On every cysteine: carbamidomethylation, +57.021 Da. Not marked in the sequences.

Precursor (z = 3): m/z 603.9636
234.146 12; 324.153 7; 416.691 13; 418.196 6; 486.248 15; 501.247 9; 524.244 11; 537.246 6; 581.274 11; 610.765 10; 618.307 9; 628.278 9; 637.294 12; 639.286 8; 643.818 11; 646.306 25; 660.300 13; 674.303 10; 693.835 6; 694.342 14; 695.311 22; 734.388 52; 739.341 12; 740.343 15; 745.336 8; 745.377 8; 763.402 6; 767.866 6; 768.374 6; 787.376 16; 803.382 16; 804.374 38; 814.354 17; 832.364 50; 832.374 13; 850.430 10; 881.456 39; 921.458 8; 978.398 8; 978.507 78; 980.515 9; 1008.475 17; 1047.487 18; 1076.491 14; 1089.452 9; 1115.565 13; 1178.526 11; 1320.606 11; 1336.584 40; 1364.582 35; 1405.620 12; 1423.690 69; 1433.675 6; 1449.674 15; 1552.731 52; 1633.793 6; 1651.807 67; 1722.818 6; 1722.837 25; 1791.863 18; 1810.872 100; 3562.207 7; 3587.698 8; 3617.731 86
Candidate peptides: {"SAVEHGNHPFGACLVSK": 0.99}
Modifications: only the fixed ones; Elemental formula: C78H120N24O24S; Mass error: +3.4 ppm; Share of listed intensity explained: 53%; Bond coverage: 13 of 16; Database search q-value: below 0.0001; Precursor neutral mass: 1808.869 Da; Residues the ladder does not order: G11-C13, S16-K17
Fragment assignments: 234.146 [y2], 416.691 [b8(2+)], 524.244 [b5], 581.274 [b6], 643.818 [y12(2+)], 646.306 [int. PFGACL], 695.311 [b7], 734.388 [y7], 739.341 [b14(2+)], 767.866 [y14-18(2+)], 768.374 [y14-18(2+) isotope], 804.374 [a8], 814.354 [b8-18], 832.374 [b8], 881.456 [y8], 978.507 [y9], 1076.491 [b10], 1115.565 [y10], 1336.584 [a13], 1364.582 [b13], 1423.690 [y13], 1552.731 [y14], 1633.793 [y15-18], 1651.807 [y15], 1722.837 [y16]

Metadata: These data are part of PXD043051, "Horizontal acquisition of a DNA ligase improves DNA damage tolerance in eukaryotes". Sample origin: Adineta vaga. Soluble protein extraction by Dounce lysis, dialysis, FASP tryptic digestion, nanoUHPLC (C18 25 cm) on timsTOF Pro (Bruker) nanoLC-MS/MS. The sample: material: whole animal soluble protein extract. Proteolytic enzyme: trypsin. Acquisition was done on timsTOF Pro.